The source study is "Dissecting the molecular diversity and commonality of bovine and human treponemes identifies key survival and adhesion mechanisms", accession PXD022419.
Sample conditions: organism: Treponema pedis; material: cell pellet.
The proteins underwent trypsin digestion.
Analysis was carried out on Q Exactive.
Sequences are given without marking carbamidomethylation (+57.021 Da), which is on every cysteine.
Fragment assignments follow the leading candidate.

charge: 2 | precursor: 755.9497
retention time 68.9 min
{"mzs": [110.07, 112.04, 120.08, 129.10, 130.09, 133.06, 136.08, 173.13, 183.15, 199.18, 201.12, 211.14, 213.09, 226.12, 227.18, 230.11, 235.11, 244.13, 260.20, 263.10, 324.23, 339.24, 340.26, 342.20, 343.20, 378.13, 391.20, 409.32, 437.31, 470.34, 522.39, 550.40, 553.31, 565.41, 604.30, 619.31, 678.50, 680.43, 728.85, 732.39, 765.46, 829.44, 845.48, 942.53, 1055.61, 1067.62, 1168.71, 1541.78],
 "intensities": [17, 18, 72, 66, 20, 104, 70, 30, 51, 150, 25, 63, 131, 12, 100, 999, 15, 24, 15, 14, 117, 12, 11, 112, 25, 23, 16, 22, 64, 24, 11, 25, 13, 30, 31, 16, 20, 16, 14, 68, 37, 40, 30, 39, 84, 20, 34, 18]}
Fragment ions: 133.06 [y1], 230.11 [y2], 343.20 [y3], 227.18 [b2], 342.20 [b3], 604.30 [b5], 732.39 [b6], 829.44 [b7], 942.53 [b8], 1055.61 [b9], 1168.71 [b10], 213.09 [y2-NH3], 199.18 [a2], 183.15 [int. PI-CO], 211.14 [int. PI], 235.11 [int. DF-CO], 244.13 [int. DK], 263.10 [int. DF], 324.23 [int. PIL], 339.24 [int. KPI], 340.26 [int. ILI], 391.20 [int. FDK], 437.31 [int. PILI], 550.40 [int. PILII], 120.08 [imm F]
Ranked matches:
  LIDFDKPILIIPN | high, 99%
Elemental formula: C73H119N15O19; Calculated monoisotopic mass: 1509.8807 Da; Intensity explained: 81%; Cleavages seen: 10 of 12; Termini: one end was not made by the enzyme; Order not shown by the fragments: F4-D5